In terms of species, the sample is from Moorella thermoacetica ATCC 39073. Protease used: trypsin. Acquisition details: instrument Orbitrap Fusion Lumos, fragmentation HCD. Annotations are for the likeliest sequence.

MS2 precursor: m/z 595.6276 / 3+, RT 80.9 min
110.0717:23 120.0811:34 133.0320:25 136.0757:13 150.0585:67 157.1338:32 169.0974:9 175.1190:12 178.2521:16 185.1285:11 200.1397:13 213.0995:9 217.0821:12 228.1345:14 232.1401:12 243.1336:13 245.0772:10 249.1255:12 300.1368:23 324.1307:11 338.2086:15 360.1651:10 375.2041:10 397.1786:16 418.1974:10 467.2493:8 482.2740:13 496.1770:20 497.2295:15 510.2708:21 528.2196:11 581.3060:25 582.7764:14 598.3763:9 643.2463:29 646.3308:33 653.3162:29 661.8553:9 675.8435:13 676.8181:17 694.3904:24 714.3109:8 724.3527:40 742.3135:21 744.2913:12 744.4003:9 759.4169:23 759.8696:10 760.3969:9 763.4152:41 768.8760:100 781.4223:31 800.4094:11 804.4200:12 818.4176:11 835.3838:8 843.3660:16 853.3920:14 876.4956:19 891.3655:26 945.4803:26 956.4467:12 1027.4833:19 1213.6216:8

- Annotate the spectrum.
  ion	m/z
y1	150.0585
y2	249.1255
y7	744.2913
y8	891.3655
b2	185.1285
b5	510.2708
b6	581.3060
b7	694.3904
b8	781.4223
b12	1213.6216
b13^2+	675.8435
b15^2+	768.8760
b16^2+	818.4176
b8-H2O	763.4152
b9-H2O	876.4956
b15-H2O^2+	759.8696
a2	157.1338
a5	482.2740
internal DHA	324.1307
immonium H	110.0717
immonium F	120.0811

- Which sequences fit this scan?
  - ALSTHALSIFGDHADVM (0.99)

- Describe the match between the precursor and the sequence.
  Since the calculated m/z is 595.6260, the error works out to +2.6 ppm.

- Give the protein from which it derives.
  Pyruvate:ferredoxin oxidoreductase (Moth_0064, Q2RMD6), residues 113 to 129; number of other genes with the same peptide: 1.

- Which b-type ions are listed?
  b2, b5, b6, b7, b8, b12, b13, b15 and b16.